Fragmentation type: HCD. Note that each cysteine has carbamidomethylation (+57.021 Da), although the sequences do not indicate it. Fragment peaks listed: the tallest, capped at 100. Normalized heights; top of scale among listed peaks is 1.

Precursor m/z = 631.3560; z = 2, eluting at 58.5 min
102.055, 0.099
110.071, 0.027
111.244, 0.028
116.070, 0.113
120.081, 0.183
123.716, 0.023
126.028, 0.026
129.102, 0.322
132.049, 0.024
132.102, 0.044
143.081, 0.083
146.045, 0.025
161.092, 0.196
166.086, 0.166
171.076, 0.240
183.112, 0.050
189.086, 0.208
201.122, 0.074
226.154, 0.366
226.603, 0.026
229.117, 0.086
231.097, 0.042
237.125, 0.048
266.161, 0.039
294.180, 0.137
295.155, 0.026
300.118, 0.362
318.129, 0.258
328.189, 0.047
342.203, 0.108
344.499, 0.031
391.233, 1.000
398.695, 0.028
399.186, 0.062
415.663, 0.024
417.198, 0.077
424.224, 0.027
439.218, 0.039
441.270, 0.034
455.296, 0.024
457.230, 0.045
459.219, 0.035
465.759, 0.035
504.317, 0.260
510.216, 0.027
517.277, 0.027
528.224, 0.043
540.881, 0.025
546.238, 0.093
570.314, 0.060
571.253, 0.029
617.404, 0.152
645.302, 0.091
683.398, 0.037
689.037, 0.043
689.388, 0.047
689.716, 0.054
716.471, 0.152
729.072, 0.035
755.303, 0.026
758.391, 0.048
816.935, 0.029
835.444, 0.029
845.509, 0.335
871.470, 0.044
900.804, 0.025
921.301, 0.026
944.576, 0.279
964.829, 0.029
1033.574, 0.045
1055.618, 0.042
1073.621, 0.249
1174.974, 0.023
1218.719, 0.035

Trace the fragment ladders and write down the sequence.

Charge 2+ and m/z 631.3560 put the neutral mass of the precursor at 1260.697 Da.

y series (read from the C-terminus; start 19.018, water plus a proton):
y1 166.086: +147.068 = F
y2 294.180: +128.094 = K
y3 391.233: +97.053 = P
y4 504.317: +113.084 = L/I
y5 617.404: +113.087 = L/I
y6 716.471: +99.067 = V
y7 845.509: +129.038 = E
y8 944.576: +99.067 = V
y9 1073.621: +129.045 = E
What remains between the final y ion and the whole peptide (MH+)? 188.08 = tentatively S + T, order unknown

b ions read from the N-terminal end; the starting point is a proton (1.007):
b2 189.086: +188.079 = tentatively G + M, or S + T, order unknown
b3 318.129: +129.043 = E
b4 417.198: +99.069 = V
b5 546.238: +129.040 = E
b6 645.302: +99.064 = V
b7 758.391: +113.089 = L/I
b8 871.470: +113.079 = L/I
From the end of the b ladder to the whole peptide (MH+, less water): 372.22 = an unassigned stretch

Together the steps give [gap 188.079]EVEVLLPKF, with each open stretch written as its mass. L is written for L/I.

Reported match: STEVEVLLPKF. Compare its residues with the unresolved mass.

ST weighs 188.080, for the gap of 188.079.
The peptide's calculated mass is 1260.697 Da.

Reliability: 0.99
Fragment ions: immonium E at 102.055; immonium F at 120.081; a2 at 161.092; y1 at 166.086; b2-H2O at 171.076; b2 at 189.086; EV-CO internal at 201.122; PK internal at 226.154; EV internal at 229.117; TE internal at 231.097; y2 at 294.180; b3-H2O at 300.118; b3 at 318.129; VEV internal at 328.189; EVL internal at 342.203; y3 at 391.233; b4-H2O at 399.186; b4 at 417.198; VEVL internal at 441.270; EVEV internal at 457.230; y4 at 504.317; b5-H2O at 528.224; b5 at 546.238; y5 at 617.404; b6 at 645.302; y6 at 716.471; b7 at 758.391; y7 at 845.509; b8 at 871.470; y8 at 944.576; y9-H2O at 1055.618; y9 at 1073.621